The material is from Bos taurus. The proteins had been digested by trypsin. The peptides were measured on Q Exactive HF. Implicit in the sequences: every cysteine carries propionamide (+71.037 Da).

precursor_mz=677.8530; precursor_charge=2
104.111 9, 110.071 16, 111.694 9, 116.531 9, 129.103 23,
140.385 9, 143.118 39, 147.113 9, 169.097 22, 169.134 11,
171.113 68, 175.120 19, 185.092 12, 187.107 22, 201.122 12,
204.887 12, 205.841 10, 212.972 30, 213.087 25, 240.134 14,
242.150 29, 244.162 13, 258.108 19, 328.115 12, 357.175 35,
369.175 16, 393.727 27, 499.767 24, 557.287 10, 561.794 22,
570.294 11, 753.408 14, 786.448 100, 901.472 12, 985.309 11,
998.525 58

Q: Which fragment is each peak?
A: 175.120 (y1+ +R); 786.448 (y7+); 393.727 (y7++); 901.472 (y8+ +D); 998.525 (y9+ +P); 499.767 (y9++); 171.113 (b2+ +VA); 242.150 (b3+ +A); 357.175 (b4+ +D); 143.118 (a2+); 169.097 (int(VS-H2O)); 185.092 (int(PS)); 187.107 (int(VS)); 201.122 (int(SL)); 213.087 (int(DP)); 258.108 (int(AAD)); 328.115 (int(DPD))

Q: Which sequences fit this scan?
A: VAADPDPSLVSQR (0.99)

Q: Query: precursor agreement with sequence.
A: We calculate m/z 677.8517, so the error is +1.9 ppm.